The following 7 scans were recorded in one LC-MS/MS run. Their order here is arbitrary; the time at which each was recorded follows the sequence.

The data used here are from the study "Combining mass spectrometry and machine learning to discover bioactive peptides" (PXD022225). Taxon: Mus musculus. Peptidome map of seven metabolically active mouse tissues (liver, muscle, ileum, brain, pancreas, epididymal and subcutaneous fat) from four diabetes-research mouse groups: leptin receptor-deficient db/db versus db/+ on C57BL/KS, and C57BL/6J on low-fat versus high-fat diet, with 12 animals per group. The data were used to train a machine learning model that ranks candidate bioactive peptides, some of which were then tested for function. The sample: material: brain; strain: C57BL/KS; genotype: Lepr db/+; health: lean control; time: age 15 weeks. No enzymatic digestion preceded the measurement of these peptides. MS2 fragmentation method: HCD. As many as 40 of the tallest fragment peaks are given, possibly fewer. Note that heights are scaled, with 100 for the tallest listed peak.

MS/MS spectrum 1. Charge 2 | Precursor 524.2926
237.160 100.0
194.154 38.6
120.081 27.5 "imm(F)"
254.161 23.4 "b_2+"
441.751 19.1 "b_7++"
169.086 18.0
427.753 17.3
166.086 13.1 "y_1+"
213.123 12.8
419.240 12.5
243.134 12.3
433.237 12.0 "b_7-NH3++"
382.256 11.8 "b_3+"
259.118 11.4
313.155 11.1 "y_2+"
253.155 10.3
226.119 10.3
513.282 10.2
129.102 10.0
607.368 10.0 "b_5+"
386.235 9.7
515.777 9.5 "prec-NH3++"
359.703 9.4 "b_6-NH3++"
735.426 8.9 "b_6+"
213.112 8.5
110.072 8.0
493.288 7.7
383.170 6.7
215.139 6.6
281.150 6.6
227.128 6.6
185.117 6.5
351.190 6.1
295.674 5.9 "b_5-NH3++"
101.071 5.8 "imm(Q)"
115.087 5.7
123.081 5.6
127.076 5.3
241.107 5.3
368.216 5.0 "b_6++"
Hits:
#1 RPKPQQFF: 98%
Elution time: 30.9 minutes

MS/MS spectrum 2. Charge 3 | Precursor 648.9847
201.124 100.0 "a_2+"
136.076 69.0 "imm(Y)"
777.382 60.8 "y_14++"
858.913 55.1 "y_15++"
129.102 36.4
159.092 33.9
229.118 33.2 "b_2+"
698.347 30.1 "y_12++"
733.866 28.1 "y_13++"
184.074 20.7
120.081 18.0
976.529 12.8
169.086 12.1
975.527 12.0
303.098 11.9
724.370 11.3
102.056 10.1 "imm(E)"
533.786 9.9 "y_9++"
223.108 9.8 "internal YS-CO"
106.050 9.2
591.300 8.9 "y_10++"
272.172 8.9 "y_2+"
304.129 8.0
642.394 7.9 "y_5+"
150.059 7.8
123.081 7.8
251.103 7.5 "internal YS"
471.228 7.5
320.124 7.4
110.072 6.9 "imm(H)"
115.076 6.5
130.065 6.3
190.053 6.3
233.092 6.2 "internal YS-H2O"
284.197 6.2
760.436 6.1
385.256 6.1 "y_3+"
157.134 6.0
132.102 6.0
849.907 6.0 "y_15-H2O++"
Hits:
#1 DIYSAVDDASHEKELPR: 99%
Elution time: 52.9 minutes

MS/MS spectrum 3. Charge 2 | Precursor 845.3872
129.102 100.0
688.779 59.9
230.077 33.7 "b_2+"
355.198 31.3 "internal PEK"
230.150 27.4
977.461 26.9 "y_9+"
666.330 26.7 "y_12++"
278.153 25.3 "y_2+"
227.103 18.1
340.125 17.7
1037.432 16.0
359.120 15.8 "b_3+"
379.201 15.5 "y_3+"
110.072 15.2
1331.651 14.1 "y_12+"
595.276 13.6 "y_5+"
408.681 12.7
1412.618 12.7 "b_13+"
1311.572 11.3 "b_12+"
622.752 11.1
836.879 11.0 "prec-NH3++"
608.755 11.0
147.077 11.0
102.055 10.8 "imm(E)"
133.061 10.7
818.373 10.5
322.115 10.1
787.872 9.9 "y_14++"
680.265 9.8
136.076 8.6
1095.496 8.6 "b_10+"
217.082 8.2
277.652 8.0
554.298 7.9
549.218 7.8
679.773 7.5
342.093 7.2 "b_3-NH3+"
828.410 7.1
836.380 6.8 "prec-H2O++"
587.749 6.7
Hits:
#1 DNEPEKPVADSETKM: 99%
Elution time: 23.0 minutes

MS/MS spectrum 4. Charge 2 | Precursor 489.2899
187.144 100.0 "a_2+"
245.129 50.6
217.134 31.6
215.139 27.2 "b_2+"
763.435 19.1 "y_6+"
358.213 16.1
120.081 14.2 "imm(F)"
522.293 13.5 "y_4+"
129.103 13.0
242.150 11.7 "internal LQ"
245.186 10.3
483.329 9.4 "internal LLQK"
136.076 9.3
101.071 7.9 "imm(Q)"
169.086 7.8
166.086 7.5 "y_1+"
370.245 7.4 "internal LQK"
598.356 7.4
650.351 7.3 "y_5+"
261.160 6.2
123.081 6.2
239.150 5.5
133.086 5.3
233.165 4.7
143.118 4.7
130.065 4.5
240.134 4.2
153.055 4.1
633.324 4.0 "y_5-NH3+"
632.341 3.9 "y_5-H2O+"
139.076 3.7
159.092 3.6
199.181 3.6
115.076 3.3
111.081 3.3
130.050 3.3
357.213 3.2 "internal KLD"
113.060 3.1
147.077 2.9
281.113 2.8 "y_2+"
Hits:
#1 TLLQKLDF: 99%
Elution time: 72.4 minutes

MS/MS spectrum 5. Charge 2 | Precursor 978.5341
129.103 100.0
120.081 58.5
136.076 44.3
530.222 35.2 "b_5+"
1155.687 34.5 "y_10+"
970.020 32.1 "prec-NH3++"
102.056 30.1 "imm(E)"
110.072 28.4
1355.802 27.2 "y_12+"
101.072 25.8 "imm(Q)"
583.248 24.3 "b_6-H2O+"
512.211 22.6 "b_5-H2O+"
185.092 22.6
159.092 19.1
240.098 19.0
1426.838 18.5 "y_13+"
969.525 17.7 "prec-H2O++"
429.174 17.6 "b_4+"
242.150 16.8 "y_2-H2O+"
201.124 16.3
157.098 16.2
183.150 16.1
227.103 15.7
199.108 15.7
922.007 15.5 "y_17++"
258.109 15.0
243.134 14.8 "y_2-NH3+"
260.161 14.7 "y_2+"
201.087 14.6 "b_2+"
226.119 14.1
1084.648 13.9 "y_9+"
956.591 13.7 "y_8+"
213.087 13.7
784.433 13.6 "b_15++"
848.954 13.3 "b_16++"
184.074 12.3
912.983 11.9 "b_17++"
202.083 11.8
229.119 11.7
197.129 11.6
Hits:
#1 (ac)-ASNNTASIAQARKLVEQL: 99%
Elution time: 84.0 minutes

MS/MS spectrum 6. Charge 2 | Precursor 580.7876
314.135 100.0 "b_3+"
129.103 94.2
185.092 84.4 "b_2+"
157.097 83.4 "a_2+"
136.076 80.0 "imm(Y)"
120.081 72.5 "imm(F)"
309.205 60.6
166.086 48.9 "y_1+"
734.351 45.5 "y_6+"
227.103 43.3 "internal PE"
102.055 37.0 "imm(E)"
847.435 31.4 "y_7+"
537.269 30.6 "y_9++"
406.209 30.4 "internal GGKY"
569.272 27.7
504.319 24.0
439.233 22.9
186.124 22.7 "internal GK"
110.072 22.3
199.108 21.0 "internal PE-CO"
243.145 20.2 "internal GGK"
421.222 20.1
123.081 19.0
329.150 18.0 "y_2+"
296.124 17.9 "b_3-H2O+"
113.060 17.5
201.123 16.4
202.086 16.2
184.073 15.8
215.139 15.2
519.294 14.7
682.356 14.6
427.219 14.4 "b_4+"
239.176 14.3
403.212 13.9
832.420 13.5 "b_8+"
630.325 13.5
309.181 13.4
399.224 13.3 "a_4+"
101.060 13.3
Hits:
#1 SPELGGKYYF: 99%
Elution time: 58.4 minutes

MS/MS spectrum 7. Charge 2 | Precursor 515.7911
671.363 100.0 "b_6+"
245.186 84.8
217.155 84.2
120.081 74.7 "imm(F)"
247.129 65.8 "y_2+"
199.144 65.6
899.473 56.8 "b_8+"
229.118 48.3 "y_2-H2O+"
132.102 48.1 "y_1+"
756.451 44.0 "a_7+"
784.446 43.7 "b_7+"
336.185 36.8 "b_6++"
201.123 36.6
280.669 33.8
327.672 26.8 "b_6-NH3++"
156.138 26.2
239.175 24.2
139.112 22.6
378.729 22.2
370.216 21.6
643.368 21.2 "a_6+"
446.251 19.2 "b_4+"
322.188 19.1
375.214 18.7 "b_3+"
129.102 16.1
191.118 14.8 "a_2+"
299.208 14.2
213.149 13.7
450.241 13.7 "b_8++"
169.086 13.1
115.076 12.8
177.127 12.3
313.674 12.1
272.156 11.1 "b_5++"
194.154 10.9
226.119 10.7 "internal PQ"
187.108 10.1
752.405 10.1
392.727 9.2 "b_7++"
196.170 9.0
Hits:
#1 FARAPQLDL: 99%
Elution time: 55.3 minutes